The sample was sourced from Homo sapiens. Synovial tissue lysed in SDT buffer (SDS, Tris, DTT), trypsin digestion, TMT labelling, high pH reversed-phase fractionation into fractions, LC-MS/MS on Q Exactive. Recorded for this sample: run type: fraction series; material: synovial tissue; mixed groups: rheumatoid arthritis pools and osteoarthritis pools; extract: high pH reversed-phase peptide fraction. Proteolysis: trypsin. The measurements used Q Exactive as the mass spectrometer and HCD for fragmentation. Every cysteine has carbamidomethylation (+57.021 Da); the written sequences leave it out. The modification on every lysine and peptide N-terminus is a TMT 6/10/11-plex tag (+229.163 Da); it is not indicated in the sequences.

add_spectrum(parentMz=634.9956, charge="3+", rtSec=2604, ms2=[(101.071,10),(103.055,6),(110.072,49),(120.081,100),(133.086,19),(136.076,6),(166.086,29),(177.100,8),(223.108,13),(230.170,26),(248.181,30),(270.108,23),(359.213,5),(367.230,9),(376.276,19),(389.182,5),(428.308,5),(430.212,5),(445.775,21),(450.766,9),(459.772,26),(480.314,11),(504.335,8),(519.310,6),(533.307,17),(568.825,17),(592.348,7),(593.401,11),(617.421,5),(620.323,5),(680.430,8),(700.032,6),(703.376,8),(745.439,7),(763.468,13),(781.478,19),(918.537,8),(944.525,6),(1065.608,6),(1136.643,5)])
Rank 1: HLISTHFAPGDFQGF
Estimated probability: 99%
Modifications: only the fixed ones
Elemental formula: C87[13C]4H128N21[15N]O23
Monoisotopic mass: 1901.9627 Da
Mass error: +1.2 ppm
Matched intensity: 70%
Cleavages seen: 11 of 14
Protein: Basement membrane-specific heparan sulfate proteoglycan core protein (HSPG2, P98160)
Protein positions: 1342-1356
Observed mass: 1901.965 Da
Ion assignments:
  101.071 Imm-Q
  110.072 Imm-H
  120.081 Imm-F
  166.086 y1
  223.108 y2
  230.170 intact tag
  270.108 internal PGD
  367.230 b1
  450.766 b6-H2O++
  459.772 b6++
  480.314 b2
  533.307 b7++
  568.825 b8++
  593.401 b3
  680.430 b4
  703.376 b11++
  763.468 b5-H2O
  781.478 b5
  918.537 b6
  1065.608 b7
  1136.643 b8